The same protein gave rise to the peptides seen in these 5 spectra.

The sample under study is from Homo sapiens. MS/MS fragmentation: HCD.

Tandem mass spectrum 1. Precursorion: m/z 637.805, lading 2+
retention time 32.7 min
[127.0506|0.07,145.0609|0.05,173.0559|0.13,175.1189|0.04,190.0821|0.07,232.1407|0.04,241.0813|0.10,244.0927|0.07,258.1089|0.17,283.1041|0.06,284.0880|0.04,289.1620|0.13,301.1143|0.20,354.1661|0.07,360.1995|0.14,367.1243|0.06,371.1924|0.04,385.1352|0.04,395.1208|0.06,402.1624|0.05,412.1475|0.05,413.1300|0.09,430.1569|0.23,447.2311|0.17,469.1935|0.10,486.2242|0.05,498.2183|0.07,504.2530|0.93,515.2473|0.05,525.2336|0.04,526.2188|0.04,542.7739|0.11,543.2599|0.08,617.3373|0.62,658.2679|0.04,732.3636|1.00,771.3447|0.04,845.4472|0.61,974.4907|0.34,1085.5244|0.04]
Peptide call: GDQELDLGSAGGR
Conf.: high
Peaks accounted for: 175.12: y1 +R; 232.14: y2 +G; 289.16: y3 +G; 360.20: y4 +A; 447.23: y5 +S; 504.25: y6 +G; 617.34: y7 +L; 732.36: y8 +D; 845.45: y9 +L; 974.49: y10 +E; 173.06: b2 +GD; 301.11: b3 +Q; 430.16: b4 +E; 658.27: b6 +LD; 771.34: b7 +L; 1085.52: y11-NH3; 542.77: y11-H2O²⁺; 543.26: y11-NH3²⁺; 283.10: b3-H2O; 284.09: b3-NH3; 412.15: b4-H2O; 413.13: b4-NH3; 525.23: b5-H2O; 526.22: b5-NH3; 145.06: a2; 402.16: a4; 244.09: int(DQ); 258.11: int(QE); 371.19: int(QEL)

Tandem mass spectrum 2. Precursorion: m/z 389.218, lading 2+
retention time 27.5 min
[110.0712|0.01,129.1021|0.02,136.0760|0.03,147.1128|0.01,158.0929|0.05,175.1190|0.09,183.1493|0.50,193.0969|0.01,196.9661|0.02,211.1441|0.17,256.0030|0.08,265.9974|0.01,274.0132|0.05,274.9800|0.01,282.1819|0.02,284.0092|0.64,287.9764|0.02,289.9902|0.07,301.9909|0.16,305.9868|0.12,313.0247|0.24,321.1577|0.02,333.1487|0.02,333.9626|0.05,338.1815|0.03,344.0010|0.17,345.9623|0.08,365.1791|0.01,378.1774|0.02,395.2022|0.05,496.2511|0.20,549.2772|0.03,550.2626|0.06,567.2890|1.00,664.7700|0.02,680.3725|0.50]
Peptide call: PLATGYR
Conf.: high
Peaks accounted for: 175.12: y1 +R; 338.18: y2 +Y; 395.20: y3 +G; 496.25: y4 +T; 567.29: y5 +A; 680.37: y6 +L; 211.14: b2 +PL; 282.18: b3 +A; 158.09: y1-NH3; 321.16: y2-NH3; 378.18: y3-NH3; 549.28: y5-H2O; 550.26: y5-NH3; 183.15: a2; 136.08: Y immonium

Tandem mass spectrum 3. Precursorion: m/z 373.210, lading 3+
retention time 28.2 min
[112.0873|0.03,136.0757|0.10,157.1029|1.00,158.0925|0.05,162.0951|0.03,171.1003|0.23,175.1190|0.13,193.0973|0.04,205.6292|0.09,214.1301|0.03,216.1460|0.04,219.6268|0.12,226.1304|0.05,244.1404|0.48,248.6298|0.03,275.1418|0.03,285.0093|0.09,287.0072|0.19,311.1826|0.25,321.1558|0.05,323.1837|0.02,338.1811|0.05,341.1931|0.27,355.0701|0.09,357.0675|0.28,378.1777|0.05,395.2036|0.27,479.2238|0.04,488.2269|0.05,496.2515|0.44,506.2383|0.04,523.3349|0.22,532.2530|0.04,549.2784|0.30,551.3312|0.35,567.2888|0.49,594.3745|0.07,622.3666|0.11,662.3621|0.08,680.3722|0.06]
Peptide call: RSPPLATGYR
Conf.: high
Peaks accounted for: 175.12: y1 +R; 338.18: y2 +Y; 395.20: y3 +G; 496.25: y4 +T; 248.63: y4²⁺; 567.29: y5 +A; 680.37: y6 +L; 244.14: b2 +RS; 341.19: b3 +P; 171.10: b3²⁺; 219.63: b4²⁺ +P; 551.33: b5 +L; 622.37: b6 +A; 158.09: y1-NH3; 321.16: y2-NH3; 378.18: y3-NH3; 479.22: y4-NH3; 549.28: y5-H2O; 275.14: y5-H2O²⁺; 662.36: y6-H2O; 226.13: b2-H2O; 323.18: b3-H2O; 162.10: b3-H2O²⁺; 216.15: a2; 523.33: a5; 594.37: a6; 112.09: R-NH3 immonium; 136.08: Y immonium

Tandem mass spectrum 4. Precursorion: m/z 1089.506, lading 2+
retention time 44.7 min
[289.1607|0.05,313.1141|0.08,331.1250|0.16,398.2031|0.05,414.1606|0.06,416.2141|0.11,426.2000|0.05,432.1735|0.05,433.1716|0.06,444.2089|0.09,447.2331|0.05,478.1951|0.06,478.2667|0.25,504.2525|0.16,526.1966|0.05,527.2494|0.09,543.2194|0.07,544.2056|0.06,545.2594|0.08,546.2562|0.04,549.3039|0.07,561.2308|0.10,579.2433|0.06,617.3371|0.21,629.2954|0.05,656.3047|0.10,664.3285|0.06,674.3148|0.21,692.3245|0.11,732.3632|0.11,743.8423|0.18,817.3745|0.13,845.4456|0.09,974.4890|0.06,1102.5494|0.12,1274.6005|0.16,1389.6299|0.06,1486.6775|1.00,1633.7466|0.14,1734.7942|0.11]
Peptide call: GGTDITFPDGDQELDLGSAGGR
Conf.: high
Peaks accounted for: 289.16: y3 +GGR; 447.23: y5 +SA; 504.25: y6 +G; 617.34: y7 +L; 732.36: y8 +D; 845.45: y9 +L; 974.49: y10 +E; 1102.55: y11 +Q; 1274.60: y13 +GD; 1389.63: y14 +D; 1486.68: y15 +P; 743.84: y15²⁺; 1633.75: y16 +F; 817.37: y16²⁺; 1734.79: y17 +T; 331.13: b4; 444.21: b5 +I; 545.26: b6 +T; 692.32: b7 +F; 629.30: y13-NH3²⁺; 313.11: b4-H2O; 426.20: b5-H2O; 527.25: b6-H2O; 674.31: b7-H2O; 416.21: a5; 664.33: a7

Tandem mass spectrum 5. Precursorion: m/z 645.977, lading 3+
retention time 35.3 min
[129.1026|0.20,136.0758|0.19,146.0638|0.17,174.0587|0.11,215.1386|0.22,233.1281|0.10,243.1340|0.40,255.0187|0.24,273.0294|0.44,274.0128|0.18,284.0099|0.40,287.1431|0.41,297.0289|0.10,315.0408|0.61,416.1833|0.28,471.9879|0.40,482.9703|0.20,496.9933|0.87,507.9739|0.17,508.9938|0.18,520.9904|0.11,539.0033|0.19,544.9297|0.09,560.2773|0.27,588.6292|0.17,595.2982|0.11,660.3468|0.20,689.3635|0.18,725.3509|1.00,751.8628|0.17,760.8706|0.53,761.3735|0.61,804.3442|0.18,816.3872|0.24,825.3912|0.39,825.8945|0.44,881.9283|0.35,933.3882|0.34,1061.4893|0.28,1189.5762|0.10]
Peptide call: [+42.0106]-MLEAPYKKEEDEQQR
Conf.: high
Peaks accounted for: 560.28: y4; 804.34: y6 +ED; 933.39: y7 +E; 1061.49: y8 +K; 1189.58: y9 +K; 595.30: y9²⁺; 725.35: y11²⁺ +PY; 760.87: y12²⁺ +A; 825.39: y13²⁺ +E; 881.93: y14²⁺ +L; 174.06: b1 +[+42.0106]-M; 287.14: b2 +L; 416.18: b3 +E; 751.86: y12-H2O²⁺; 816.39: y13-H2O²⁺; 146.06: a1; 215.14: int(LE-CO); 243.13: int(LE); 136.08: Y immonium; 761.37: y12²⁺+i; 825.89: y13²⁺+i

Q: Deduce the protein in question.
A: Probable RNA-binding protein 23 (RBM23, Q86U06).

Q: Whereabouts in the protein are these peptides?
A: MLEAPYKKEEDEQQR (13-27), RSPPLATGYR (127-136), PLATGYR (130-136), GGTDITFPDGDQELDLGSAGGR (345-366), GDQELDLGSAGGR (354-366).

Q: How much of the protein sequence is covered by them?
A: They cover 47 of 439 residues (11%).